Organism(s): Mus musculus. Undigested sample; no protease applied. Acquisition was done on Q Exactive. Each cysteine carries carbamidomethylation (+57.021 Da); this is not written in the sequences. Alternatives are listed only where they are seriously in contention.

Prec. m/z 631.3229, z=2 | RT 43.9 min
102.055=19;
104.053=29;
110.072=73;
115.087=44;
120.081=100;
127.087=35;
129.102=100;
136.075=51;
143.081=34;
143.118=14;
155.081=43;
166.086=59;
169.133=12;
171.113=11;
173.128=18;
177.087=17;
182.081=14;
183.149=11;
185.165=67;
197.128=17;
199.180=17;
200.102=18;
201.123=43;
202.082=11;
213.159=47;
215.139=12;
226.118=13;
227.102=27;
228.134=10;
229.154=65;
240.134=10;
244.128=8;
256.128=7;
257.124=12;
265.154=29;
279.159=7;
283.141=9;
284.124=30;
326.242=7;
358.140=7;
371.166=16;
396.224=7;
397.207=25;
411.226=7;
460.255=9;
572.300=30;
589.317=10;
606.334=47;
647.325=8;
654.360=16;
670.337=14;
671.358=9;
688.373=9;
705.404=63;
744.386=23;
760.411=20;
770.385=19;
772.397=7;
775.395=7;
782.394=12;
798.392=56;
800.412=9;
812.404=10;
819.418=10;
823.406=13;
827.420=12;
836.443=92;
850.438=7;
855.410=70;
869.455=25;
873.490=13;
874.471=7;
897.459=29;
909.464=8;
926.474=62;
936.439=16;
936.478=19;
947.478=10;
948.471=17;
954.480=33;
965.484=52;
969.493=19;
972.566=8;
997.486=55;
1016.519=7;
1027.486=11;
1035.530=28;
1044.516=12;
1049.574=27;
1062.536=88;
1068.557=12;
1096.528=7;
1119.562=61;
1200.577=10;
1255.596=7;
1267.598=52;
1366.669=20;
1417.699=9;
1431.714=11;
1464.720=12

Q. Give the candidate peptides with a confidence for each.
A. AAGPEMVRGQVF
Conf.: very high
Not ruled out: none found

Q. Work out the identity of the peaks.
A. 166.09 = y1, 265.15 = y2, 606.33 = y5, 705.40 = y6, 836.44 = y7, 965.48 = y8, 1062.54 = y9, 1119.56 = y10, 143.08 = b2, 200.10 = b3, 812.40 = b8, 997.49 = b10, 688.37 = y6-NH3, 819.42 = y7-NH3, 947.48 = y8-H2O, 115.09 = a2, 969.49 = a10, 226.12 = internal-AGP, 284.12 = internal-GPE, 358.14 = internal-PEM, 670.34 = internal-PEMVRG, 102.06 = immonium E, 104.05 = immonium M, 120.08 = immonium F